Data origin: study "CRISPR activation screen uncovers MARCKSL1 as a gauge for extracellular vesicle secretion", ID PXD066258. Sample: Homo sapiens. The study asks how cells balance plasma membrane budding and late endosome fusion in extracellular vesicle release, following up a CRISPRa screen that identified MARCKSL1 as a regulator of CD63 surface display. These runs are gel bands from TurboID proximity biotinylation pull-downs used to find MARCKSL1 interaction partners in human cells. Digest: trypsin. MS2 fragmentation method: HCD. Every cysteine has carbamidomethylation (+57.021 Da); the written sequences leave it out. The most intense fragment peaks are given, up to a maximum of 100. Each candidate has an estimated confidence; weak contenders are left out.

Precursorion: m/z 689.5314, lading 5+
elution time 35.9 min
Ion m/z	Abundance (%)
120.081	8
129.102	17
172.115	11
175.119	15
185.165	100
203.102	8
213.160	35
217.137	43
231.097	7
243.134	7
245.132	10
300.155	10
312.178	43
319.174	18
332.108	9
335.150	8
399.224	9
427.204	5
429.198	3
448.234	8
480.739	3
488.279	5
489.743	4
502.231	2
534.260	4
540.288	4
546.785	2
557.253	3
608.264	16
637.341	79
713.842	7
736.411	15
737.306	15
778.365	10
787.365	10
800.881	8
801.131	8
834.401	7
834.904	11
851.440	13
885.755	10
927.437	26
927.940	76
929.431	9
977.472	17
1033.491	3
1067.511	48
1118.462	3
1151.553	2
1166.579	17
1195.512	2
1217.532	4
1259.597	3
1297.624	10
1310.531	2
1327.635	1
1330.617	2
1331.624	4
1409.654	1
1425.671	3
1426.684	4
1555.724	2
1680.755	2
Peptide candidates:
  MLTEAIMHDCVVKLLKNHDEESLECLCR, 90%
Bond coverage: 12 of 27 | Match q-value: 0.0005 | Stretches of unproven order: M1-L2, E4-M7, D9-H18, E20-S22
Marked peaks: y1 175.12; a2 217.14; b2 245.13; y2 335.15; y3 448.23; y4 608.26; y5 737.31; b8 927.44; y25 3+ 1033.49; y9 1195.51; b22 2+ 1297.62; y10 1310.53; y21 2+ 1327.64